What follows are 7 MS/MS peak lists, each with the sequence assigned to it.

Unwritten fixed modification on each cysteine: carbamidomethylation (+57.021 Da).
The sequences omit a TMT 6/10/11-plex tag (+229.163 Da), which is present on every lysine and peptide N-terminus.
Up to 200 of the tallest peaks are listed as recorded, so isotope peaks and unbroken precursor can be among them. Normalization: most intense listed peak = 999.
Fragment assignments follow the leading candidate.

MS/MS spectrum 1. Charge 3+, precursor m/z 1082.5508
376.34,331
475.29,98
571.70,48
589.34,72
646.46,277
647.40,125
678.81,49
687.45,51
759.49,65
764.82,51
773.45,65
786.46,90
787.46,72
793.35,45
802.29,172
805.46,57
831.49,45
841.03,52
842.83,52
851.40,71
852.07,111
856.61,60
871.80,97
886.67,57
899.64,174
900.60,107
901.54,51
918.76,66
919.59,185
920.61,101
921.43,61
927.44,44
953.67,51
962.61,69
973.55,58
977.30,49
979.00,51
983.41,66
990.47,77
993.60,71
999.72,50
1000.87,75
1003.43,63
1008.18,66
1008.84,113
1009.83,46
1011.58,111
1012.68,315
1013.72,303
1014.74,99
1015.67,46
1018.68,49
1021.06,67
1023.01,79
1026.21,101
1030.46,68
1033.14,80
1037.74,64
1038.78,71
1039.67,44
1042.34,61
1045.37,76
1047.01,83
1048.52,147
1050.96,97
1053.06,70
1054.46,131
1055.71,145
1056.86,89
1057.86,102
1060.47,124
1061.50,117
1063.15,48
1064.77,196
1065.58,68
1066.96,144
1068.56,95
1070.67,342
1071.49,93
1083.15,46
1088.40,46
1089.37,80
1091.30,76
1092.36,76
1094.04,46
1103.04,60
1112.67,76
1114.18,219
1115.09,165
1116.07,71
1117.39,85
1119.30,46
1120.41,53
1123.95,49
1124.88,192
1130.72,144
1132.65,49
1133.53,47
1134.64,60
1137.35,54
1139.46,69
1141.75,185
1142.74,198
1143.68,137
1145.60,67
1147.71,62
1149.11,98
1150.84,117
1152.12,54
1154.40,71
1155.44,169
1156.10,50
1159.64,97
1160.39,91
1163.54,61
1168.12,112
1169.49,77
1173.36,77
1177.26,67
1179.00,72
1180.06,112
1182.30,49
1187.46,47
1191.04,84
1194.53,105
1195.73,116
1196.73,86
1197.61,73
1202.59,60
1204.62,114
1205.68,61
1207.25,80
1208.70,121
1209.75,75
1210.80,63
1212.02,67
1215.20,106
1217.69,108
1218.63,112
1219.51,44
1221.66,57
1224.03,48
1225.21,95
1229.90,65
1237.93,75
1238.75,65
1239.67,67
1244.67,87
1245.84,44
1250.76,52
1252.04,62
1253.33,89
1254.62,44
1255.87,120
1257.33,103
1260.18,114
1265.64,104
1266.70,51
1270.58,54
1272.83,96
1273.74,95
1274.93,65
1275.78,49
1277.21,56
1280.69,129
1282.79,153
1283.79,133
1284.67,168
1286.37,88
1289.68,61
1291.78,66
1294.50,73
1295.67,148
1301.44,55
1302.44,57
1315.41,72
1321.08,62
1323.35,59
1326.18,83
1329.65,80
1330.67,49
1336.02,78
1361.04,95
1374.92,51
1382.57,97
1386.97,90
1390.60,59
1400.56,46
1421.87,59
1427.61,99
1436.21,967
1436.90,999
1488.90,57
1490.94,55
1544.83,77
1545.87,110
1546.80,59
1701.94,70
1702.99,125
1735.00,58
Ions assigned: y(1) (376.34), y(2) (475.29), y(4) (646.46), y(5) (759.49), y(6) (919.59), y(7) (1048.52), y(8) (1195.73), y(9) (1282.79), y(11) (1544.83), y(17)²⁺ (1053.06), b(4) (687.45), b(5) (786.46), b(6) (899.64), b(7) (1012.68), b(8) (1141.75), b(9) (1272.83), b(11) (1488.90), b(12) (1545.87), b(13)²⁺ (802.29), b(14) (1701.94), b(17)²⁺ (1026.21), y(4)+i (647.40), b(6)+i (900.60), y(6)+i (920.61), y(8)+i (1196.73), b(9)+i (1273.74), y(9)+i (1283.79), b(12)+i (1546.80)
First choice: SIQEVLIEMTDGGVDFSFECIGNVK
How sure: 99%
Calculated monoisotopic mass: 3244.6401 Da
Cleavages seen: 18 of 24
Order taken from the database: S1-E4, T10-D11, D15-F16, G22-N23

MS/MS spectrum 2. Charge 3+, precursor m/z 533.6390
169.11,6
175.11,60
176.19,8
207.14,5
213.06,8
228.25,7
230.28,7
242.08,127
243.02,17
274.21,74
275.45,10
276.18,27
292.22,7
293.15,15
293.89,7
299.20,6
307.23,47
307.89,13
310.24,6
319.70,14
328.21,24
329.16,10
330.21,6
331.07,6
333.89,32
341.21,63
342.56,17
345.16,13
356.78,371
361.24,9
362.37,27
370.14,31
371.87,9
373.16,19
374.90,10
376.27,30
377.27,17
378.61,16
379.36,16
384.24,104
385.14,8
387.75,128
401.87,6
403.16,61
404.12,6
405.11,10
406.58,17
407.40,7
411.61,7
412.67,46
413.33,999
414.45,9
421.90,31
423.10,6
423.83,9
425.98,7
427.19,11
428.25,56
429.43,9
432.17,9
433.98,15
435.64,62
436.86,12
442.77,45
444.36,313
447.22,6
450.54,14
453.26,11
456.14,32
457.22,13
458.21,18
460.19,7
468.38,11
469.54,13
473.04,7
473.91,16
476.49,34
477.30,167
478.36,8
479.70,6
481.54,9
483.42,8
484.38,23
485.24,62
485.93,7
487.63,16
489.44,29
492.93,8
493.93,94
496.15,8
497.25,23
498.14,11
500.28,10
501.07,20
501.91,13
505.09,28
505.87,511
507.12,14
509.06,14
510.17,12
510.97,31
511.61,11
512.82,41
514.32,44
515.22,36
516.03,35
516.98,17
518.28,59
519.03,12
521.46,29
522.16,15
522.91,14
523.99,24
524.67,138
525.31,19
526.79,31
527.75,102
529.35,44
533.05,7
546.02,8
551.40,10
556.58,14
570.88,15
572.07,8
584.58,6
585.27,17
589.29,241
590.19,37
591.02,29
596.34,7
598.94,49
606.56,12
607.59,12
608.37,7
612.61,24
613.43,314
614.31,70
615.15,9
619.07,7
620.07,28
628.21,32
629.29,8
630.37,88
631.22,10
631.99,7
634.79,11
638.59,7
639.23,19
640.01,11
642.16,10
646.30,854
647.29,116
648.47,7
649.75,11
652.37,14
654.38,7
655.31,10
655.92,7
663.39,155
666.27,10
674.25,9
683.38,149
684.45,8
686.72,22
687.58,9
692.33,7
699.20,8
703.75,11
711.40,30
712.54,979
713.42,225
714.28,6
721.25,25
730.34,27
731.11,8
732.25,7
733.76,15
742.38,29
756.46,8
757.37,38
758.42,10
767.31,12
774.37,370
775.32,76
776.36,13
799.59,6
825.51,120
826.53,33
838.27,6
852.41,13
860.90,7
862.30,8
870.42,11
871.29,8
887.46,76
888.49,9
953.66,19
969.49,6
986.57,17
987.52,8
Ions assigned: y(1) (175.11), y(2) (274.21), y(3) (403.16), y(5) (589.29), y(6) (646.30), y(7) (774.37), y(7)²⁺ (387.75), y(8) (887.46), y(8)²⁺ (444.36), y(9)²⁺ (493.93), b(3) (514.32), b(4) (613.43), b(5) (712.54), b(5)²⁺ (356.78), b(6) (825.51), b(6)²⁺ (413.33), b(7)²⁺ (477.30), b(8)²⁺ (505.87), b(11)²⁺ (663.39), precursor-H2O³⁺ (527.75), y(3)+i (404.12), y(5)+i (590.19), b(4)+i (614.31), y(6)+i (647.29), b(5)+i (713.42), y(7)+i (775.32), b(6)+i (826.53), y(8)+i (888.49)
First choice: VQGVVLQGGEEVR
How sure: 99%
Calculated monoisotopic mass: 1597.8991 Da
Cleavages seen: 9 of 12
Order taken from the database: V1-G3, G9-E10

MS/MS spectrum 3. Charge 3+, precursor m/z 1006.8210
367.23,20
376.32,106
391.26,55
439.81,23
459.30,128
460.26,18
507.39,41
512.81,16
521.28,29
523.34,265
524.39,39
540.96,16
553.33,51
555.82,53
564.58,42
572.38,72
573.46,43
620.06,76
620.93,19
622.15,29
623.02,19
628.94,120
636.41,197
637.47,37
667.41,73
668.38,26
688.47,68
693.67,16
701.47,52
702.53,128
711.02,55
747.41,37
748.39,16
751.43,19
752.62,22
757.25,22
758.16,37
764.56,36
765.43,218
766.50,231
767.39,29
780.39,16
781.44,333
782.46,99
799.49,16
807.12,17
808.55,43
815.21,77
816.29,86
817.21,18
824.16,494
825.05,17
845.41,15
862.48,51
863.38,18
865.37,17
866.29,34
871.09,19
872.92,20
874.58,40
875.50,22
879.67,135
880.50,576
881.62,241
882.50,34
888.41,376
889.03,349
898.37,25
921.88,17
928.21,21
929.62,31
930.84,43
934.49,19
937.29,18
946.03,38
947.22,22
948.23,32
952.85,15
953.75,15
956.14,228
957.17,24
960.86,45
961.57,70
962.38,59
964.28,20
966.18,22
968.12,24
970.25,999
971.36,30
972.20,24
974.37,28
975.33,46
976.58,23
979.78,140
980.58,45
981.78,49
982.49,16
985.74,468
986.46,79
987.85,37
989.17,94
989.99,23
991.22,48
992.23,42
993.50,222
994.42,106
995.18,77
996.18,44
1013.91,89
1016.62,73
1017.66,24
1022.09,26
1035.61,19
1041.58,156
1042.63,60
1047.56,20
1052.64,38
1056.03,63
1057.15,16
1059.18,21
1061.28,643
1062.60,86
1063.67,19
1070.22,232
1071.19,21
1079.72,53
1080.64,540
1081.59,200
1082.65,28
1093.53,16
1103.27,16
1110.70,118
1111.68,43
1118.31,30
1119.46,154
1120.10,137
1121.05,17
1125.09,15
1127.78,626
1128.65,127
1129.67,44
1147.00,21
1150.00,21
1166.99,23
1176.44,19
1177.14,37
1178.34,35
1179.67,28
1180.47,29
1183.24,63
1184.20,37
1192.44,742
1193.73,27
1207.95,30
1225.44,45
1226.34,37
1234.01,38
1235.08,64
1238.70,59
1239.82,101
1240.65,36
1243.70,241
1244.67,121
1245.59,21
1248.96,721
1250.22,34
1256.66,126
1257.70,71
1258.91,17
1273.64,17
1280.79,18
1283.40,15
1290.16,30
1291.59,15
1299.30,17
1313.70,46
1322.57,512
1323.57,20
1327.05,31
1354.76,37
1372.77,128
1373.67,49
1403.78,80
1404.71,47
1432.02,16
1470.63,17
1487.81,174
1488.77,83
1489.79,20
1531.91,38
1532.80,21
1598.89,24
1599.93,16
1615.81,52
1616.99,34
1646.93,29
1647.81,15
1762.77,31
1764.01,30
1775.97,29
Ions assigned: y(1) (376.32), y(2) (523.34), y(3) (636.41), y(4) (765.43), y(5) (880.50), y(6) (993.50), y(7) (1080.64), y(8) (1243.70), y(9) (1372.77), y(10) (1487.81), y(11) (1615.81), y(11)²⁺ (808.55), y(12) (1762.77), y(13)²⁺ (946.03), y(16)²⁺ (1119.46), b(3) (553.33), b(4) (667.41), b(5) (781.44), b(7) (1041.58), b(9) (1256.66), b(9)²⁺ (628.94), b(10) (1403.78), b(10)²⁺ (702.53), b(11)²⁺ (766.50), b(12)²⁺ (824.16), b(13)²⁺ (888.41), b(14)²⁺ (970.25), b(15)²⁺ (1013.91), b(16)²⁺ (1070.22), b(17)²⁺ (1127.78), b(18)²⁺ (1192.44), b(19)²⁺ (1248.96), b(20)²⁺ (1322.57), y(4)-H2O (747.41), y(5)-H2O (862.48), b(13)-H2O²⁺ (879.67), b(16)-H2O²⁺ (1061.28), b(19)-H2O²⁺ (1239.82), y(16)-H2O²⁺ or b(8)-H2O (1110.70), y(2)+i (524.39), y(3)+i (637.47), b(4)+i (668.38), y(4)-H2O+i (748.39), b(5)+i (782.46), y(5)-H2O+i (863.38), y(5)+i (881.62), y(6)+i (994.42), b(7)+i (1042.63), y(7)+i (1081.59), y(8)+i (1244.67), b(9)+i (1257.70), y(9)+i (1373.67), b(10)+i (1404.71), y(10)+i (1488.77), y(11)+i (1616.99)
First choice: HSVNNPYSQFQDEYSLDEIM(ox)K
How sure: 99%
Calculated monoisotopic mass: 3017.4482 Da
Cleavages seen: 17 of 20
Order taken from the database: H1-V3, P6-Y7

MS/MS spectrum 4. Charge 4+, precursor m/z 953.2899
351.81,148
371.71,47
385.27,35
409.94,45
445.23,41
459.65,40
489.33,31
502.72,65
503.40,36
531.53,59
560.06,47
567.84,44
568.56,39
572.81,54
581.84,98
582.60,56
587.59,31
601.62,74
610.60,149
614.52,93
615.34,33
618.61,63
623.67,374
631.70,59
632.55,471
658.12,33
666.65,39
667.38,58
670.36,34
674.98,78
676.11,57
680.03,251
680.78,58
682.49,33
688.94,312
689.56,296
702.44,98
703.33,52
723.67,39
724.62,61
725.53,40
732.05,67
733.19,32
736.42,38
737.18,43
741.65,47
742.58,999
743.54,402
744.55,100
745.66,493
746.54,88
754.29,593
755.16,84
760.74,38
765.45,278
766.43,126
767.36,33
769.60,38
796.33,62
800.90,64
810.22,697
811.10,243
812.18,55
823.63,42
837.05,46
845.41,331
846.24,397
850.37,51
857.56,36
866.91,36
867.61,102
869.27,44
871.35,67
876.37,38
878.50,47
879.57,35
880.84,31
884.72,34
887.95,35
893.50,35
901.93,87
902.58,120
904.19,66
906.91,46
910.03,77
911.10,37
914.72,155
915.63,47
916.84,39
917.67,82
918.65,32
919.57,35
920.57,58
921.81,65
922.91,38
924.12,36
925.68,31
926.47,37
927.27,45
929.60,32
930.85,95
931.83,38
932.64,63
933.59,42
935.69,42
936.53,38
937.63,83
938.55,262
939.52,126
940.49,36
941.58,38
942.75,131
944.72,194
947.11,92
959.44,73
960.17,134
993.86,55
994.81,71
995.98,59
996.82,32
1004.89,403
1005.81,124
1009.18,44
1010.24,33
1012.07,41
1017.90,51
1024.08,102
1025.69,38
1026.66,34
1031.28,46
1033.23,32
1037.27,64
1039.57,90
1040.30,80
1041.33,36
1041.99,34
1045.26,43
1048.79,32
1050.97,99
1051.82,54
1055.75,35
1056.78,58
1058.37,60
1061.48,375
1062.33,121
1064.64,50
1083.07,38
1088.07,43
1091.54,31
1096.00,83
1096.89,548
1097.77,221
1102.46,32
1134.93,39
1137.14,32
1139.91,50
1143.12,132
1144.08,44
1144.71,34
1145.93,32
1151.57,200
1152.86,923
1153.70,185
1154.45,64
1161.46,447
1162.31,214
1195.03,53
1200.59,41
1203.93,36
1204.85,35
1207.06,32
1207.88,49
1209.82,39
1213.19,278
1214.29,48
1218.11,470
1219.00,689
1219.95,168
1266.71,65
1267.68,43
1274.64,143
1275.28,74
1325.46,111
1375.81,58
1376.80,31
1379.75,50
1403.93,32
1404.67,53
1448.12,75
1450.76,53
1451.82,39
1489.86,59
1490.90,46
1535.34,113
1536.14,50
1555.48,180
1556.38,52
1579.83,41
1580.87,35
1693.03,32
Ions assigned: y(4) (742.58), y(14)²⁺ (947.11), y(15)²⁺ (1004.89), y(17)²⁺ (1096.89), y(18)²⁺ (1161.46), y(19)²⁺ (1218.11), y(20)²⁺ (1274.64), b(2) (702.44), b(2)²⁺ (351.81), b(4) (846.24), b(8)²⁺ (581.84), b(9)²⁺ (632.55), b(10)²⁺ (688.94), b(11)²⁺ (745.66), b(13)²⁺ (845.41), b(14)²⁺ (901.93), b(16)²⁺ (1039.57), b(17)²⁺ (1096.00), b(18)²⁺ (1152.86), b(12)²⁺ or y(12)²⁺ (810.22), b(7) or y(16)²⁺ (1061.48), b(2)+i (703.33), y(4)+i (743.54)
First choice: KDGSASGTTLLEALDCILPPTRPTDKPLR
How sure: 99%
Calculated monoisotopic mass: 3809.1329 Da
Cleavages seen: 14 of 28
Order taken from the database: K1-D2, G3-S4, A5-T8, P19-D25, K26-R29

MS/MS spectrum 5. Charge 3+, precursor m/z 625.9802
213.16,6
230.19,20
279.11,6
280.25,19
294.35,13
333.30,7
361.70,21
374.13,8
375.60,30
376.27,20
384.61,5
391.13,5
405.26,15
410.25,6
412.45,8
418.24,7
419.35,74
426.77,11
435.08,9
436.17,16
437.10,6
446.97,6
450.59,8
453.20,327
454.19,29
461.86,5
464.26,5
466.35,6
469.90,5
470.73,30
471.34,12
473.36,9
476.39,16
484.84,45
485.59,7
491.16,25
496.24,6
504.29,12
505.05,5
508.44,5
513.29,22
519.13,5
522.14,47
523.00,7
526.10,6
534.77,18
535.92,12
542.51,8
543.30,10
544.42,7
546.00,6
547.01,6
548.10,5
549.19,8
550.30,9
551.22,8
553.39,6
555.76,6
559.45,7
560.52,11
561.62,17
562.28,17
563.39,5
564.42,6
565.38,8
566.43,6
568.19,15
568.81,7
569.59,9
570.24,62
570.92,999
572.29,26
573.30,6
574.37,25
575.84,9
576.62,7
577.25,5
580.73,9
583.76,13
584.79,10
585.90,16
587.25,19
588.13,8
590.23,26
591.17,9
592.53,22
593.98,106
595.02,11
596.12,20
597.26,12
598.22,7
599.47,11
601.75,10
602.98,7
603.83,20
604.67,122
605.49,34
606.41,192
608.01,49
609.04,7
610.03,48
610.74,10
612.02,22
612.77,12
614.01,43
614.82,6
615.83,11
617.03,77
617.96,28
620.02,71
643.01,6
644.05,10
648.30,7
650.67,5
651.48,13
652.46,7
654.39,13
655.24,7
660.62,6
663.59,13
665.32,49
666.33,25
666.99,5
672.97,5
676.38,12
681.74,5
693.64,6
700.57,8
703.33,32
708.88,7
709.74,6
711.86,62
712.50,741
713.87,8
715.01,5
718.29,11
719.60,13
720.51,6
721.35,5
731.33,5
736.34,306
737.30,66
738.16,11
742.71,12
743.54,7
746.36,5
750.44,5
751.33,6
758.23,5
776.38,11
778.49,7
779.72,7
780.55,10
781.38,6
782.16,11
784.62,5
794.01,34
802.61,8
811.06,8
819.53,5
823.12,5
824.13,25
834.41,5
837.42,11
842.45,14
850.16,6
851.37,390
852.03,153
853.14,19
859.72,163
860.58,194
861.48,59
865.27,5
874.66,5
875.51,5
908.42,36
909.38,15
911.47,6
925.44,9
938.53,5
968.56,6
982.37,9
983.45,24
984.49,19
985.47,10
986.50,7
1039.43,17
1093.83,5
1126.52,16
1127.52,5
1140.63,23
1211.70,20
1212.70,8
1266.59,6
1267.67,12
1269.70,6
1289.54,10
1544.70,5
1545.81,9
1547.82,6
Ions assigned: y(3) (453.20), y(5) (665.32), y(6) (736.34), y(7) (851.37), y(8) (908.42), b(3)²⁺ (419.35), b(4)²⁺ (484.84), b(5)²⁺ (513.29), b(6) (1140.63), b(6)²⁺ (570.92), b(7) (1211.70), b(7)²⁺ (606.41), b(9)²⁺ (712.50), b(10)²⁺ (794.01), b(9)-H2O²⁺ (703.33), precursor-H2O³⁺ (620.02), y(3)+i (454.19), y(5)+i (666.33), y(6)+i (737.30), y(8)+i (909.38), b(7)+i (1212.70)
First choice: KYSMGDAPDYDR
How sure: 99%
Calculated monoisotopic mass: 1874.9238 Da
Cleavages seen: 7 of 11
Order taken from the database: K1-S3, P8-D9, D11-R12

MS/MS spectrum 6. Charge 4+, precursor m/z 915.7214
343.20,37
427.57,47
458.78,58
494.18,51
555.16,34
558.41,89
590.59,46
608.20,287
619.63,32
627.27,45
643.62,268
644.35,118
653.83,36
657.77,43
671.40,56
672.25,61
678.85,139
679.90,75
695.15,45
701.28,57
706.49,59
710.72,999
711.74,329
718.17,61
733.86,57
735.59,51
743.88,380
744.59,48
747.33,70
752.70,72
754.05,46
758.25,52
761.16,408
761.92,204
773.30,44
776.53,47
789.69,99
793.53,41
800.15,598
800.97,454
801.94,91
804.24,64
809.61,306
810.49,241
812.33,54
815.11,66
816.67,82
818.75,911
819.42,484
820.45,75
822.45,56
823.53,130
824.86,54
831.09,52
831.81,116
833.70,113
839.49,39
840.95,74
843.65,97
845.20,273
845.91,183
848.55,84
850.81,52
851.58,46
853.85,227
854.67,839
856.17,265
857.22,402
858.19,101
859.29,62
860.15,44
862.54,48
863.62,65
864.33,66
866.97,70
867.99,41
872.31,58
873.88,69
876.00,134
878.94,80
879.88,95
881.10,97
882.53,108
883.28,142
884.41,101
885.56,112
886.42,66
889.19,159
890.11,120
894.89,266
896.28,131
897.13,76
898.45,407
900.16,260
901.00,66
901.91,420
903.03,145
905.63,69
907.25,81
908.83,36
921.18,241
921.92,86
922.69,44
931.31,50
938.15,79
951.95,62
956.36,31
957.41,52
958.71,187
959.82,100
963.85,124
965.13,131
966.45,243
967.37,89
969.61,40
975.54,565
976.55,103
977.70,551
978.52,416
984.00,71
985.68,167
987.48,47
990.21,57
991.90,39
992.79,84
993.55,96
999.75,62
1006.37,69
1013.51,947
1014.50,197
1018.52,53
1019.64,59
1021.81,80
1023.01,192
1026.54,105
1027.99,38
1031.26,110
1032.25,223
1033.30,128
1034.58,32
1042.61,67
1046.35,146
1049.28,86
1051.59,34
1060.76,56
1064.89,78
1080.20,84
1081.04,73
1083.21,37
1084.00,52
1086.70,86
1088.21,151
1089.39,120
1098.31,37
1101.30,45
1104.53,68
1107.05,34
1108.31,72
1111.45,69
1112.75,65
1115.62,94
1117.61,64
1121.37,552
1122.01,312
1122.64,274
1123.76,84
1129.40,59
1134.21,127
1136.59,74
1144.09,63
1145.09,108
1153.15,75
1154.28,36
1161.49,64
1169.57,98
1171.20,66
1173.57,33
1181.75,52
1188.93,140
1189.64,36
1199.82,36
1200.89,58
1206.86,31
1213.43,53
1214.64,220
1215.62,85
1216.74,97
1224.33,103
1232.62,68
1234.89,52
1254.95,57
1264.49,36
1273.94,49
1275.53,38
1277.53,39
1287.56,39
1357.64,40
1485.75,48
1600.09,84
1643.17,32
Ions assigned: y(6) (706.49), y(11)²⁺ (710.72), y(12)²⁺ (761.16), y(13)²⁺ (818.75), y(18)²⁺ (1088.21), b(7) (987.48), b(8) (1115.62), b(9) (1214.64), b(12) (1485.75), b(15)²⁺ (921.18), b(16)²⁺ (977.70), b(17)²⁺ (1013.51), b(19)²⁺ (1121.37), b(20)²⁺ (1169.57), b(6)-H2O (898.45), b(9)+i (1215.62)
First choice: DQAQEDAQVAAEILEIADTPSGDKTSLETR
How sure: 90%
Calculated monoisotopic mass: 3658.8579 Da
Cleavages seen: 11 of 29
Order taken from the database: D1-A7, A10-E12, I13-E15, S21-K24, T25-R30

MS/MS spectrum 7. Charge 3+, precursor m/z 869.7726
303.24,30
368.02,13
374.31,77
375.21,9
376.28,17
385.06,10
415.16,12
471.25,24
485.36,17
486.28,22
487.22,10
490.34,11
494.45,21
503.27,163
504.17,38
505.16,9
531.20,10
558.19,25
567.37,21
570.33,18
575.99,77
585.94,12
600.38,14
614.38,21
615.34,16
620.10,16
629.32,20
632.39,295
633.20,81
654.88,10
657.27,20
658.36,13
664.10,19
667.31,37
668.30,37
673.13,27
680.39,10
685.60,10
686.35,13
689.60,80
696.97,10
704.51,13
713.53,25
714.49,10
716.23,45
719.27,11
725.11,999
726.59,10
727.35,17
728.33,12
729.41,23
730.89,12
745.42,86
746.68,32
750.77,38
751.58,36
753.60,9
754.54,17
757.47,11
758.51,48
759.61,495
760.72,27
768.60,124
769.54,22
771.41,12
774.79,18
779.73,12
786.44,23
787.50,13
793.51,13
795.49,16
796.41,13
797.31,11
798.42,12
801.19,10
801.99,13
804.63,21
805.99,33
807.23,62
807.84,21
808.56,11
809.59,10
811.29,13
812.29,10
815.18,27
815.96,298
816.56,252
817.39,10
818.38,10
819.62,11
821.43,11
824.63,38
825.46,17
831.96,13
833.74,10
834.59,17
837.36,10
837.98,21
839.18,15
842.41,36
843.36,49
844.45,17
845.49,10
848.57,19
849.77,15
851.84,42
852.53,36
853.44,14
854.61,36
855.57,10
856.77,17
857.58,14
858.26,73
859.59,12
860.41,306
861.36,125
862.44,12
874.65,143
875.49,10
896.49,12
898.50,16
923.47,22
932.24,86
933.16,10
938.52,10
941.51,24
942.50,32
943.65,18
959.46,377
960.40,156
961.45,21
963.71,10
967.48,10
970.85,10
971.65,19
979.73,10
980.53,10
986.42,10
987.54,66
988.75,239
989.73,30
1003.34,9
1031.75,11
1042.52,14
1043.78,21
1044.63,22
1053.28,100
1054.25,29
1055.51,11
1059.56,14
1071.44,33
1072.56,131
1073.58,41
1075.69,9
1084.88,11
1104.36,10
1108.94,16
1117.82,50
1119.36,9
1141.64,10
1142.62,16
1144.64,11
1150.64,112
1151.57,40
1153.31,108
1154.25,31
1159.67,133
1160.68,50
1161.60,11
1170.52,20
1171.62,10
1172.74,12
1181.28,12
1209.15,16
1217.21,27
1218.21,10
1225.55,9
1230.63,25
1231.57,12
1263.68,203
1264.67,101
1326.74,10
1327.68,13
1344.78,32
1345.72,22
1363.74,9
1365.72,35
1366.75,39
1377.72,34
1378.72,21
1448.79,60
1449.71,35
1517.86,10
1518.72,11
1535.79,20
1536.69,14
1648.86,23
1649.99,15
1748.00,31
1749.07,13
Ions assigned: y(2) (303.24), y(3) (374.31), y(4) (503.27), y(5) (632.39), y(6) (745.42), y(7) (860.41), y(8) (959.46), y(9) (1072.56), y(10) (1159.67), y(11) (1230.63), y(12) (1344.78), y(13)²⁺ (729.41), b(2) (471.25), b(5) (758.51), b(7) (987.54), b(8) (1150.64), b(9) (1263.68), b(10) (1377.72), b(10)²⁺ (689.60), b(11) (1448.79), b(11)²⁺ (725.11), b(12) (1535.79), b(12)²⁺ (768.60), b(13) (1648.86), b(14) (1748.00), b(14)²⁺ (874.65), b(15)²⁺ (932.24), b(16)²⁺ (988.75), b(17)²⁺ (1053.28), b(19)²⁺ (1153.31), b(20)²⁺ (1217.21), y(4)-NH3 (486.28), y(5)-H2O (614.38), y(7)-H2O (842.41), y(8)-H2O (941.51), y(8)-NH3 (942.50), b(12)-H2O²⁺ (759.61), b(13)-H2O²⁺ (815.96), y(3)+i (375.21), y(4)+i (504.17), y(5)+i (633.20), y(7)+i (861.36), y(8)-NH3+i (943.65), y(8)+i (960.40), y(9)+i (1073.58), b(8)+i (1151.57), y(10)+i (1160.68), y(11)+i (1231.57), b(9)+i (1264.67), y(12)+i (1345.72), b(10)+i (1378.72), b(11)+i (1449.71), b(12)+i (1536.69), b(13)+i (1649.99), b(14)+i (1749.07)
First choice: LQSAENDYINASLVDIEEAQR
How sure: 99%
Calculated monoisotopic mass: 2606.3027 Da
Cleavages seen: 16 of 20
Order taken from the database: L1-Q2, S3-E5, N6-D7

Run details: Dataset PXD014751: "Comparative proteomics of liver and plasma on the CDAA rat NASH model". The biological material was derived from Rattus norvegicus. Conditions of this sample: strain: Han Wistar (RjHan:WI); time: 12 weeks on diet; diet: CDAA and CSAA animals mixed in one TMT plex. The proteins underwent trypsin digestion. The mass spectrometer used was Orbitrap Fusion Lumos, with CID as the fragmentation method. Fragment m/z values are accurate only to about 0.5.